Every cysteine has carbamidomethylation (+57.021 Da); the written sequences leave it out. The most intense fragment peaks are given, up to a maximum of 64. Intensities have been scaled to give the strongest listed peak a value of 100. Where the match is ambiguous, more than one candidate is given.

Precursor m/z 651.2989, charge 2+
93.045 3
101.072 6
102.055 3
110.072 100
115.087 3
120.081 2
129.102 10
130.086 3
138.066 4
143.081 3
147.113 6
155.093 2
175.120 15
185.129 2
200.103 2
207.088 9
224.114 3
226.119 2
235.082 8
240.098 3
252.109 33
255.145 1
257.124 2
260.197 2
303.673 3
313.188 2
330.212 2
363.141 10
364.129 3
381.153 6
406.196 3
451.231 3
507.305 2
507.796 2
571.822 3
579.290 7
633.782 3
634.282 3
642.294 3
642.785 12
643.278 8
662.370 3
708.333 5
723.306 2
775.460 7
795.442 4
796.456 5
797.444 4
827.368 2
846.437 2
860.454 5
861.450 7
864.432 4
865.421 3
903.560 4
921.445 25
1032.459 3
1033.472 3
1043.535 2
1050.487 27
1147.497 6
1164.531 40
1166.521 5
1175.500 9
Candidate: HNEGGVEQFER
Posterior probability: 0.99
PTMs: none
Error: +2.8 ppm
Explained intensity: 67%
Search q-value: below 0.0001
Neutral mass: 1300.583 Da
Order not shown by the fragments: G4-V6, F9-E10
Explained peaks:
* 101.072 = immonium Q
* 102.055 = immonium E
* 110.072 = immonium H
* 120.081 = immonium F
* 175.120 = y1+
* 224.114 = a2+
* 235.082 = b2-NH3+
* 252.109 = b2+
* 363.141 = b3-H2O+
* 364.129 = b3-NH3+
* 381.153 = b3+
* 451.231 = y3+
* 579.290 = y4+
* 642.294 = prec-H2O++
* 642.785 = prec-NH3++
* 708.333 = y5+
* 723.306 = b7+
* 921.445 = y8+
* 1050.487 = y9+
* 1147.497 = y10-NH3+
* 1164.531 = y10+

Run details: organism=Burkholderia sp. H5.7(2011). Conditions of this sample: strain: SRS-46; genome: SAMN08567954; material: cells; treatment: uranyl nitrate; dose: 1000 µM uranium; time: 1 day; medium: 4 M medium with 0.04% yeast extract. Cleavage enzyme: trypsin. The peptides were measured on Q Exactive.